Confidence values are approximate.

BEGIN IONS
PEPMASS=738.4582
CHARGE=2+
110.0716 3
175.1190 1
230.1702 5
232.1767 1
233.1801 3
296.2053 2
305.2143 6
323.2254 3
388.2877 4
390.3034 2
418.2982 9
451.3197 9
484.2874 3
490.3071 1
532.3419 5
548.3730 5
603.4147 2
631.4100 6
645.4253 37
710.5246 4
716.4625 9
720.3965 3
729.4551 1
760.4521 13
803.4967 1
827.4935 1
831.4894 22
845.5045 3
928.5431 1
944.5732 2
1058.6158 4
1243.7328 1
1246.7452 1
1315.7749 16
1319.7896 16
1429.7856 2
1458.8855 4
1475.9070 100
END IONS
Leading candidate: [TMTpro]-LNVEAPPK[TMTpro] (99%)
Mods: a TMTpro tag on the N-terminus and a TMTpro tag on K8 | Theoretical neutral mass: 1474.9005 Da | Precursor mass error: +0.9 ppm | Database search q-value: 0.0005 | Source protein: IST1 homolog (IST1, A0A9F2QZM5) | Protein positions: 152-159 | Measured neutral mass: 1474.902 Da
Matched peaks: 451.3197 -> y1, 548.3730 -> y2, 645.4253 -> y3, 716.4625 -> y4, 845.5045 -> y5, 944.5732 -> y6, 1058.6158 -> y7, 418.2982 -> b1, 532.3419 -> b2, 631.4100 -> b3, 760.4521 -> b4, 831.4894 -> b5, 928.5431 -> b6, 827.4935 -> y5-H2O, 390.3034 -> a1, 603.4147 -> a3, 803.4967 -> a5, 729.4551 -> prec-H2O++, 1475.9070 -> prec, 305.2143 -> whole tag

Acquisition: The sample was taken from Python bivittatus. Sample details: material: heart ventricle tissue; mixed: pooled feeding timepoints (TMT multiplex). Enzymatic digestion was performed using trypsin. Mass spectrometer: Q Exactive HF-X. Fragment m/z values are singly charged equivalents where a charge could be assigned, and as recorded otherwise.